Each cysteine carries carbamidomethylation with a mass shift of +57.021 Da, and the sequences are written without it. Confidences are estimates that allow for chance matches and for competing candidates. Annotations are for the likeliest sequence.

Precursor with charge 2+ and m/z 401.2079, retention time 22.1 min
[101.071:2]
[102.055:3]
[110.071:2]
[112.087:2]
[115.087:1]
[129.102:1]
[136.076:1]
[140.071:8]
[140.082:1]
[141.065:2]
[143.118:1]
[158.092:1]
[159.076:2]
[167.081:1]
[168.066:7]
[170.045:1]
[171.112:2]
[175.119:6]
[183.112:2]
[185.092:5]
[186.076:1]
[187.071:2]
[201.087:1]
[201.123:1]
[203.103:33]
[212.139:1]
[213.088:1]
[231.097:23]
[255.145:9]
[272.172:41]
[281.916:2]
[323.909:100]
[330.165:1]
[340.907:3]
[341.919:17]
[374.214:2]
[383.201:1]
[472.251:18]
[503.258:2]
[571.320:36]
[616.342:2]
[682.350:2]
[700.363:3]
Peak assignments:
* 175.119 = y1
* 272.172 = y2
* 472.251 = y4
* 571.320 = y5
* 700.363 = y6
* 231.097 = b2
* 330.165 = b3
* 158.092 = y1-NH3
* 255.145 = y2-NH3
* 383.201 = y3-H2O
* 682.350 = y6-H2O
* 213.088 = b2-H2O
* 203.103 = a2
* 143.118 = VA-CO internal
* 171.112 = VA internal
* 201.087 = AE internal
* 102.055 = E immonium
* 112.087 = R-NH3 immonium
Peptide: TEVAEPR - confident, 99%
Modifications: none
Theoretical neutral mass: 800.4028 Da
Precursor mass error: -2.0 ppm
Matched intensity: 52%
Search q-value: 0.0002
Precursor neutral mass: 800.401 Da

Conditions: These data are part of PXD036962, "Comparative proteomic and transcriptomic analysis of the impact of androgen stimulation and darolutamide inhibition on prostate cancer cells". organism=Homo sapiens. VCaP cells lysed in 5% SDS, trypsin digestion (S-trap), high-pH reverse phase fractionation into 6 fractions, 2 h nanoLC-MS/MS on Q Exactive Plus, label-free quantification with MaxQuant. Sample details: strain: VCaP; material: prostate cancer cell line. Peptides were produced with trypsin as the protease. The measurements used Q Exactive Plus as the mass spectrometer and HCD for fragmentation.